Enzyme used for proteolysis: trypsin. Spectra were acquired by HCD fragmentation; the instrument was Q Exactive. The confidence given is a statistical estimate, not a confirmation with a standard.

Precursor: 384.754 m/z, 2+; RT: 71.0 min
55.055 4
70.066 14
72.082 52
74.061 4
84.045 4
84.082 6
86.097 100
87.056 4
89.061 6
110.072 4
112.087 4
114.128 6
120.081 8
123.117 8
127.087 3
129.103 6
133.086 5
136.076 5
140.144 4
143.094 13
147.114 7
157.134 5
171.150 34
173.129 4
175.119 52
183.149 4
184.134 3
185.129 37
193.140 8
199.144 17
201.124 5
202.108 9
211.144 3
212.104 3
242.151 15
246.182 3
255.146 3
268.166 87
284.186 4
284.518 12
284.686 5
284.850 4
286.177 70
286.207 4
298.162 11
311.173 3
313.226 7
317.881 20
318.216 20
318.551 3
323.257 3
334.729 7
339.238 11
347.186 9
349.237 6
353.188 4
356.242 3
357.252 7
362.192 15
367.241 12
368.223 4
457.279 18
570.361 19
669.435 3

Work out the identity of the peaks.
147.114 (y1); 246.182 (y2); 457.279 (y4); 570.361 (y5); 669.435 (y6); 199.144 (b2); 129.103 (y1-H2O); 171.150 (a2); 311.173 (PNV internal); 70.066 (immonium P); 72.082 (immonium V); 84.082 (immonium K-NH3); 86.097 (immonium L/I); 87.056 (immonium N)

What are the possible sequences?
* VVLPNVK [0.98]

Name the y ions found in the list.
y1, y2, y4, y5 and y6.